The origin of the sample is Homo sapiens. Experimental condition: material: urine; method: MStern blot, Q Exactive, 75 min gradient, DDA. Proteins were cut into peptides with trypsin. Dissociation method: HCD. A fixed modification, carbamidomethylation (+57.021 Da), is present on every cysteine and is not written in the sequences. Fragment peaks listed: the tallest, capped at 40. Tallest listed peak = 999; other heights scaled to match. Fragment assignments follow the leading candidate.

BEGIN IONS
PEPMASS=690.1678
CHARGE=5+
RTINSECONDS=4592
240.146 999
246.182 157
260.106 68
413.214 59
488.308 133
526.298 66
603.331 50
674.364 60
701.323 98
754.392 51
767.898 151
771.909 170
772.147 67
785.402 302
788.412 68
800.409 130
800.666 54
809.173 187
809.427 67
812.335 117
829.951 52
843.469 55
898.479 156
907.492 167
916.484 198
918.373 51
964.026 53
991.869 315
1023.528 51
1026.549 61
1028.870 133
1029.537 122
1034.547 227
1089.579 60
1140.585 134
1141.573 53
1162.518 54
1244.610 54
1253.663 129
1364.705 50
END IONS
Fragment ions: 246.18: y(2) +VK, 488.31: y(4) +LE, 603.33: y(5) +D, 674.36: y(6) +A, 788.41: y(7) +N, 907.49: y(16)²⁺, 964.03: y(17)²⁺ +L, 991.87: y(26)³⁺, 1034.55: y(27)³⁺ +Q, 898.48: y(16)-H2O²⁺, 1364.71: y(24)-H2O²⁺
Top candidate: ITMQNLNDRLASYLEKVRALEEANADLEVK
Conf.: 90%
Not ruled out: none close
Precursor error: +4.4 ppm
Explained intensity: 27%
Bonds covered: 9 of 29
Protein: Keratin, type I cytoskeletal 13 (KRT13, P13646)
Taxon: Homo sapiens
Order not fixed by the main ion series: I1-M3, N5-Y13, E15-A23, L27-E28, V29-K30